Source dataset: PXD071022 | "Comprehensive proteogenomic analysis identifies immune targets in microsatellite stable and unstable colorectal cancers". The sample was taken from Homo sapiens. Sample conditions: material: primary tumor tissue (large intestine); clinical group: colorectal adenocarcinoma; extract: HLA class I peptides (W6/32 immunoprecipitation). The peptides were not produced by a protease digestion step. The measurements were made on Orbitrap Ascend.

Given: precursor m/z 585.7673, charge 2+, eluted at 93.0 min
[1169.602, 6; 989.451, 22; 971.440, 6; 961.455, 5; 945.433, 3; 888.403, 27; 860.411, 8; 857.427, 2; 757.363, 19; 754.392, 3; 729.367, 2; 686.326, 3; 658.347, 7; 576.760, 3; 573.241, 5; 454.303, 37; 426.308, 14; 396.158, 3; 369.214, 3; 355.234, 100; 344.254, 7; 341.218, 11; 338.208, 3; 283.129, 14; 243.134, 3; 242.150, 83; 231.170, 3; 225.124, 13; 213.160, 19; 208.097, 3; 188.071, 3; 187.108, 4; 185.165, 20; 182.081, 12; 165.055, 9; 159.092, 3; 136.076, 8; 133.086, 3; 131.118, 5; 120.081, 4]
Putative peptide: DDWRIAMTY
Posterior probability: 0.99
Calculated mass: 1169.5175 Da | Precursor mass error: +2.1 ppm | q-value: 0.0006 | Neutral mass: 1169.520 Da | Order not fixed by the main ion series: D1-W3
Marked peaks:
136.076	immonium Y
159.092	immonium W
182.081	y1
283.129	y2
396.158	y3-H2O
573.241	b4
576.760	prec-H2O 2+
686.326	b5
729.367	a6
754.392	y6
757.363	b6
860.411	a7
888.403	b7
961.455	a8
971.440	b8-H2O
989.451	b8